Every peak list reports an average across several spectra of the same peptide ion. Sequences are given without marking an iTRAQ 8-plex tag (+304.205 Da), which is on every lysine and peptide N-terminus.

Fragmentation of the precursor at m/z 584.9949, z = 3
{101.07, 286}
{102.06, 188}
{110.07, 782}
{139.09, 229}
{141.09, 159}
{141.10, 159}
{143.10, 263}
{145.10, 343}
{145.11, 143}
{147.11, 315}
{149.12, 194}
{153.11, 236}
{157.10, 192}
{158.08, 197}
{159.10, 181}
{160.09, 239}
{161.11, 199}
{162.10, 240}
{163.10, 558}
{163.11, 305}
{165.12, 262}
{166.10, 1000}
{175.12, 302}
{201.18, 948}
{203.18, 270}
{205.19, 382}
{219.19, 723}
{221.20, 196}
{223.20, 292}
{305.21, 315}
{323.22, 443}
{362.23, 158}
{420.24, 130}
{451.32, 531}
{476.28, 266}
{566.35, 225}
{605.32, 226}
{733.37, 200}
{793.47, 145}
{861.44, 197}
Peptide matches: {"GNEQQVNLDK": "confident"}
Theoretical neutral mass: 1751.9627 Da | Share of listed intensity explained: 22% | Bond coverage: 8 of 9 | Protein: Translocation and assembly module subunit TamB (tamB, P39321) | Protein positions: 411-420 | Order not shown by the fragments: N7-L8
Marked peaks: {"y1": 451.32, "y2": 566.35, "y4": 793.47, "b1": 362.23, "b2": 476.28, "b3": 605.32, "b4": 733.37, "b5": 861.44, "Q immonium": 101.07, "E immonium": 102.06, "whole tag": 305.21}

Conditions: The sample was obtained from Escherichia coli. Ions fragmented via HCD.